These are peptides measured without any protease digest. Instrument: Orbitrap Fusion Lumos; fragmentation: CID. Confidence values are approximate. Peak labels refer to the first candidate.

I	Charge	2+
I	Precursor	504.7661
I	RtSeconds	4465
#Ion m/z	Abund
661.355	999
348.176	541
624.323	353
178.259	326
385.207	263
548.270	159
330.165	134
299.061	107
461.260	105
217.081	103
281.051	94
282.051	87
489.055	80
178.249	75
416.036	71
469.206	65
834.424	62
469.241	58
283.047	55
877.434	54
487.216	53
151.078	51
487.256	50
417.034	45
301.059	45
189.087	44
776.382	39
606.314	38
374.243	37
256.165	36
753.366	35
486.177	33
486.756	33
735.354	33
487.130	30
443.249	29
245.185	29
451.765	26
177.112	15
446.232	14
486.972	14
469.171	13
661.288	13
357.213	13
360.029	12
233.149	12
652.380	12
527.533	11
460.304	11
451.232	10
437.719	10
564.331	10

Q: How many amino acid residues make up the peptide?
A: The peptide is 9 residues long.

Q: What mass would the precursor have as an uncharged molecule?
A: (m/z − 1.00728) × 2 = 1007.518 Da.

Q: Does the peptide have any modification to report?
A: No reportable modification.

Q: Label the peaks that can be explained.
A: 233.15 is y2; 348.18 is y3; 461.26 is y4; 624.32 is y5; 753.37 is y6; 256.17 is b3; 385.21 is b4; 548.27 is b5; 661.36 is b6; 776.38 is b7; 877.43 is b8; 330.17 is y3-H2O; 443.25 is y4-H2O; 606.31 is y5-H2O; 735.35 is y6-H2O; 834.42 is y7-H2O; 357.21 is a4; 189.09 is int(DT-CO); 217.08 is int(DT)

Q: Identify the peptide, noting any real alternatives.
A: GVVEYIDTL - 99%

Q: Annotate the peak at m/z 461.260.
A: What appears at m/z 461.260 is y4, namely the last 4 residues (IDTL), charge 1+.

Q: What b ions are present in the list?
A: b3, b4, b5, b6, b7 and b8.

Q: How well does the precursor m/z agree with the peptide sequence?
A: The m/z calculates to 504.7660, so the error is +0.1 ppm.

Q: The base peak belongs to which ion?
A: What appears at m/z 661.355 is b6, namely the first 6 residues (GVVEYI), charge 1+.